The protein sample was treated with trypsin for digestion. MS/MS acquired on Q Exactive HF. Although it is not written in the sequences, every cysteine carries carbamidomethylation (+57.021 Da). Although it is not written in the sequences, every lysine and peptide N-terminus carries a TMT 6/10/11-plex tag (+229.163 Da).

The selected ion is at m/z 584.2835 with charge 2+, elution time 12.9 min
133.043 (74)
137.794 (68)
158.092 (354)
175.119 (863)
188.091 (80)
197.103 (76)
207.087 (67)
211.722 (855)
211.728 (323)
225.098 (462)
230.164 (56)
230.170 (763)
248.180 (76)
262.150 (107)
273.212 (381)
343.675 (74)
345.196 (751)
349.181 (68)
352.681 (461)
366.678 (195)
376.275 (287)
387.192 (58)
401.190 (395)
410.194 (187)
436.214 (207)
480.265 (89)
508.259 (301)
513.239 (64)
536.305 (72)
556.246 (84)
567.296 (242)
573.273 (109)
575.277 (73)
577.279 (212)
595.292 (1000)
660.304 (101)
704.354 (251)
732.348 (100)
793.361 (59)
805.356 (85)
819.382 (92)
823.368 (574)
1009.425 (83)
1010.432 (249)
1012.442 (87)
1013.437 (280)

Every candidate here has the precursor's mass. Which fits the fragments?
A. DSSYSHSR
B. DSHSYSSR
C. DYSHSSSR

Answer: C (DYSHSSSR).

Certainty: secure, 99%
Peak assignments: 175.119 -> y1, 262.150 -> y2, 349.181 -> y3, 436.214 -> y4, 573.273 -> y5, 660.304 -> y6, 823.368 -> y7, 345.196 -> b1, 508.259 -> b2, 595.292 -> b3, 732.348 -> b4, 366.678 -> b4 2+, 819.382 -> b5, 410.194 -> b5 2+, 158.092 -> y1-NH3, 556.246 -> y5-NH3, 805.356 -> y7-H2O, 577.279 -> b3-H2O, 401.190 -> b5-H2O 2+, 480.265 -> a2, 567.296 -> a3, 704.354 -> a4, 575.277 -> parent-H2O 2+, 197.103 -> internal SH-CO, 207.087 -> internal SH-H2O, 225.098 -> internal SH, 230.170 -> tag ion